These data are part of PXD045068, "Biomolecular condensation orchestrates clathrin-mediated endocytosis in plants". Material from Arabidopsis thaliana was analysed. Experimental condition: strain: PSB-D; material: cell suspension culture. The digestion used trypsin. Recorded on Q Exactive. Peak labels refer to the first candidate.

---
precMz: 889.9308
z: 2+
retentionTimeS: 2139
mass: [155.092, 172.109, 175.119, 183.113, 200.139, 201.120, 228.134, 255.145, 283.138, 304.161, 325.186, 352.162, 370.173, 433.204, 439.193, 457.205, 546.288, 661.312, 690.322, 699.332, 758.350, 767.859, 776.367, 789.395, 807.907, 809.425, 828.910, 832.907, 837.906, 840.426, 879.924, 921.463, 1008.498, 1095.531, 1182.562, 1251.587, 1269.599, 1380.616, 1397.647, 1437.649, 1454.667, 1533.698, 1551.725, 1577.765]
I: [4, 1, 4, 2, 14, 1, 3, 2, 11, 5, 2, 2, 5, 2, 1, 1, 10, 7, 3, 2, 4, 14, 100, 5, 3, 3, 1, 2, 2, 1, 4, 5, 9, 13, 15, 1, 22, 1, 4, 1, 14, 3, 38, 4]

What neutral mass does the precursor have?
Neutral mass: 1777.847 Da; formula: (m/z − 1.00728) × 2.

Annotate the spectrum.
[(175.119, "y1"), (304.161, "y2"), (433.204, "y3"), (546.288, "y4"), (661.312, "y5"), (921.463, "y7"), (1008.498, "y8"), (1095.531, "y9"), (1182.562, "y10"), (1269.599, "y11"), (1397.647, "y12"), (699.332, "y12 2+"), (1454.667, "y13"), (1551.725, "y14"), (776.367, "y14 2+"), (832.907, "y15 2+"), (228.134, "b2"), (325.186, "b3"), (1251.587, "y11-H2O"), (1380.616, "y12-NH3"), (690.322, "y12-H2O 2+"), (1437.649, "y13-NH3"), (767.859, "y14-NH3 2+"), (200.139, "a2"), (283.138, "int(PGQ)"), (370.173, "int(PGQS)"), (457.205, "int(PGQSS)")]

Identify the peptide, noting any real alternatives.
{"NLPGQSSSSFLDLEER": 0.99}